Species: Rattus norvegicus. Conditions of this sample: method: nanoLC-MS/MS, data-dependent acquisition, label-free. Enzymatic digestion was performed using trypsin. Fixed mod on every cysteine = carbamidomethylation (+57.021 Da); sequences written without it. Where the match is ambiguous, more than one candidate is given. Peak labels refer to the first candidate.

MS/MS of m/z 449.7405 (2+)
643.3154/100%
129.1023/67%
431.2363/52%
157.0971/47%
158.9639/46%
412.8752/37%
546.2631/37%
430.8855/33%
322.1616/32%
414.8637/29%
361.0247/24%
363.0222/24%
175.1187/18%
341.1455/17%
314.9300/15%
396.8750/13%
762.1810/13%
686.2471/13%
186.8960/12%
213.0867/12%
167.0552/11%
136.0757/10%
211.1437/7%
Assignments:
  175.1187 y1
  431.2363 y4
  546.2631 y5
  643.3154 y6
  322.1616 y6++
  157.0971 b2
  129.1023 a2
  213.0867 internal-PD
  341.1455 internal-PDQ
Candidate: GVVPDQAGR
Confidence in the match: confident
Modified residues: none
Molecular formula: C37H63N13O13
Precursor mass error: -0.4 ppm
Matched intensity: 57%
Bond coverage: 5 of 8
Observed mass: 897.466 Da